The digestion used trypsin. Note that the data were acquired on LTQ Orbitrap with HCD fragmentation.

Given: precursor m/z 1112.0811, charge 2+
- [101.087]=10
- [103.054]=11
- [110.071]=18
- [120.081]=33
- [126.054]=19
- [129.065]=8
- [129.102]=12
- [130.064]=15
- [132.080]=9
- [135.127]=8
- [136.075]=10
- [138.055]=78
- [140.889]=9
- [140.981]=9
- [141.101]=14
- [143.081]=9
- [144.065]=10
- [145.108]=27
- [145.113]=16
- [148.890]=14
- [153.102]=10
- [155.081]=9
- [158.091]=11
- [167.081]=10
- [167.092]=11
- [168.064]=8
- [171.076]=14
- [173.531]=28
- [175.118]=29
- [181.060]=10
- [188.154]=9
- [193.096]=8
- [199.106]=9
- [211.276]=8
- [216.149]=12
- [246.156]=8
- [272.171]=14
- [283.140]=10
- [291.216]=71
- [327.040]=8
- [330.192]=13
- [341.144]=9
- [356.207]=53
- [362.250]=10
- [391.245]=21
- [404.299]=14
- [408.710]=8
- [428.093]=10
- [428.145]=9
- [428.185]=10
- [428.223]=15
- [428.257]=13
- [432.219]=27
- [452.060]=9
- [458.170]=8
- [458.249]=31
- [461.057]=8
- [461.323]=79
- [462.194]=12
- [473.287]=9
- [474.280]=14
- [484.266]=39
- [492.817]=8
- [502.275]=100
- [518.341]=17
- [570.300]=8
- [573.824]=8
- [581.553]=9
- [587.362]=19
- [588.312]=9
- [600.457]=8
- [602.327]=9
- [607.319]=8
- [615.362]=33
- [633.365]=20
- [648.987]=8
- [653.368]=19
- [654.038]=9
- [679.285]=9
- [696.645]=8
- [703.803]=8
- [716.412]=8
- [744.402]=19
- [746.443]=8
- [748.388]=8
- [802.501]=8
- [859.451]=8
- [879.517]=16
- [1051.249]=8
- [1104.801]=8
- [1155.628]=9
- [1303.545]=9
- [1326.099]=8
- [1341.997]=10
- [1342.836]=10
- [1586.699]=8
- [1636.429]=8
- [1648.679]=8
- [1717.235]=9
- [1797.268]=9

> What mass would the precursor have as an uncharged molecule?
2222.148 Da, from (m/z − 1.00728) × 2.

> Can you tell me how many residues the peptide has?
It contains 17 residues.

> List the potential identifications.
[+144.1021]-AGTQIENIEEDFRDGLK[+144.1021] (0.99)

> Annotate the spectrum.
120.08 → imm. F
188.15 → a1
216.15 → b1
291.22 → y1
356.21 → b3-H2O
404.30 → y2
461.32 → y3
474.28 → a4
484.27 → b4-H2O
502.28 → b4
587.36 → a5
615.36 → b5
716.41 → a6
744.40 → b6
879.52 → y6

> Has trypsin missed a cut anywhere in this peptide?
1 found, after R13.

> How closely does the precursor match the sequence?
With a calculated m/z of 1112.0784, the error comes to +2.4 ppm.